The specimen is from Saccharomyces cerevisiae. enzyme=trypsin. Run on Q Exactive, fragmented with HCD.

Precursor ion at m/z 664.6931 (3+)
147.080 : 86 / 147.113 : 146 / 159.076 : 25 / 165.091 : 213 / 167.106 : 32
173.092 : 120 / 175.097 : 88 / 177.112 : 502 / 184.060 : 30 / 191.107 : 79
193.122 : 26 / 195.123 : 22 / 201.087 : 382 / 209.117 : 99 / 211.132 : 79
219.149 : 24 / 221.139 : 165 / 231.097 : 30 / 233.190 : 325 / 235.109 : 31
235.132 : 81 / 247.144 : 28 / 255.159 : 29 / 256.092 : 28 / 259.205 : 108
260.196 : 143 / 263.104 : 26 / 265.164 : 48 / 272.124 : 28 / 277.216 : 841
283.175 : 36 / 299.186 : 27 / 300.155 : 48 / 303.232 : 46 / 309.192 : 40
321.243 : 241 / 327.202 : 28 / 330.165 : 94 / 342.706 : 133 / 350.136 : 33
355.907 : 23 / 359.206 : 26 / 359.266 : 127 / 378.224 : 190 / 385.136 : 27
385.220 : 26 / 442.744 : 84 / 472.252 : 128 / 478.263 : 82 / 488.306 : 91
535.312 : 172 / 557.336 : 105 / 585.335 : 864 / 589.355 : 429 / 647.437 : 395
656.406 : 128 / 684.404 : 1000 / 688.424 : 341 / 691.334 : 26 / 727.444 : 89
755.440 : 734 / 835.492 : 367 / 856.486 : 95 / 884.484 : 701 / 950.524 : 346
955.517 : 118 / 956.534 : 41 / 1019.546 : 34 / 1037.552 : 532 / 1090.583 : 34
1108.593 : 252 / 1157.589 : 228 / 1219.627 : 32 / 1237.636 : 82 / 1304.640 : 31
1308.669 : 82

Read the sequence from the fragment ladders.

The neutral mass of the precursor (m/z 664.6931, 3+) is 1991.057 Da.

Reading the y ions from the C-terminus, with water plus a proton (19.018) as the start:
y1 147.113: +128.095 = K
y2 260.196: +113.083 = L/I
y3 359.266: +99.070 = V
y4 488.306: +129.040 = E
y5 589.355: +101.049 = T
y6 688.424: +99.069 = V
y7 835.492: +147.068 = F
y8 950.524: +115.032 = D
y9 1037.552: +87.028 = S
y10 1108.593: +71.041 = A
y11 1237.636: +129.043 = E
y12 1308.669: +71.033 = A
From the last y ion to the whole peptide (MH+): 683.40 = a gap of unknown composition

For the b series, read from the N-terminus and start from a proton (1.007):
b ion 385.220: +384.213 = a gap of unknown composition
b ion 472.252: +87.032 = S
b ion 585.335: +113.083 = L/I
b ion 684.404: +99.069 = V
b ion 755.440: +71.036 = A
b ion 884.484: +129.044 = E
b ion 955.517: +71.033 = A
b ion 1157.589: +202.072 = a gap consistent with A + M, or C + V, or D + S
b ion 1304.640: +147.051 = F

Partial sequence: [384.213]SLVAEASDFVTEVLK. Any L could be I.

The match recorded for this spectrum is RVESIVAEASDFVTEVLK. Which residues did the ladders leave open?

RVE weighs 384.212, for the gap of 384.213.
Total: 1991.058 Da calculated, 1991.057 Da from the precursor.

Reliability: confident, 99%
Identified fragments: 147.11 [y1] | 260.20 [y2] | 359.27 [y3] | 488.31 [y4] | 589.36 [y5] | 688.42 [y6] | 835.49 [y7] | 950.52 [y8] | 1037.55 [y9] | 1108.59 [y10] | 1237.64 [y11] | 1308.67 [y12] | 385.22 [b3] | 472.25 [b4] | 585.34 [b5] | 684.40 [b6] | 342.71 [b6++] | 755.44 [b7] | 378.22 [b7++] | 884.48 [b8] | 442.74 [b8++] | 955.52 [b9] | 478.26 [b9++] | 1157.59 [b11] | 1304.64 [b12] | 1019.55 [y9-H2O] | 1090.58 [y10-H2O] | 1219.63 [y11-H2O] | 656.41 [a6] | 727.44 [a7] | 856.49 [a8] | 159.08 [internal AS] | 173.09 [internal AE-CO] | 201.09 [internal AE] | 219.15 [internal FV-CO] | 231.10 [internal TE] | 235.11 [internal DF-CO] | 247.14 [internal FV] | 263.10 [internal DF] | 272.12 [internal AEA] | 300.16 [internal VAE] | 330.17 [internal ESI] | 350.14 [internal SDF]